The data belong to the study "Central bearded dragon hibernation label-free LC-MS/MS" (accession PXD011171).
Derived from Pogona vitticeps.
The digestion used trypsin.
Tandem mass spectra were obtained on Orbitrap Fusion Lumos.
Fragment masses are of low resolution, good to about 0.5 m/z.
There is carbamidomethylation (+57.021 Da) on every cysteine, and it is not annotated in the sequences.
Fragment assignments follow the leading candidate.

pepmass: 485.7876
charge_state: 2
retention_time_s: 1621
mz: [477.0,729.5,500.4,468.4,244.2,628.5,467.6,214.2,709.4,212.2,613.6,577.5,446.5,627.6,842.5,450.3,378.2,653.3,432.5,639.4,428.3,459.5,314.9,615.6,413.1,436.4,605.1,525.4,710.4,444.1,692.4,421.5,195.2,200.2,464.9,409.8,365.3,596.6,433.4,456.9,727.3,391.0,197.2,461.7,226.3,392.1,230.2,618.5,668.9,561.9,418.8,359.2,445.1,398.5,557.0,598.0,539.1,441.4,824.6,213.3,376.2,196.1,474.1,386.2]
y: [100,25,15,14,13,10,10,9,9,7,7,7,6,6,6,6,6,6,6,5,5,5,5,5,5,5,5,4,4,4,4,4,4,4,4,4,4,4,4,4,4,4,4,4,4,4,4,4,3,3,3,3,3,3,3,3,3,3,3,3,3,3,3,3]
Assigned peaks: {"214.2": "a2", "244.2": "y2", "477.0": "precursor-H2O++", "500.4": "y5", "525.4": "b5-NH3", "628.5": "y6", "639.4": "b6-NH3", "709.4": "b7-H2O", "727.3": "b7", "729.5": "y7", "842.5": "y8"}
Best match: QLTKANAPK (0.99)
Mods: none
Elemental formula: C42H75N13O13
Error: -0.1 ppm
Protein match: Glutamate dehydrogenase 1, mitochondrial (GLUD1, A0A6J0ULL7)
Position in protein: 385-393
Species: Pogona vitticeps
Residues whose order the peaks leave open: A5-A7, P8-K9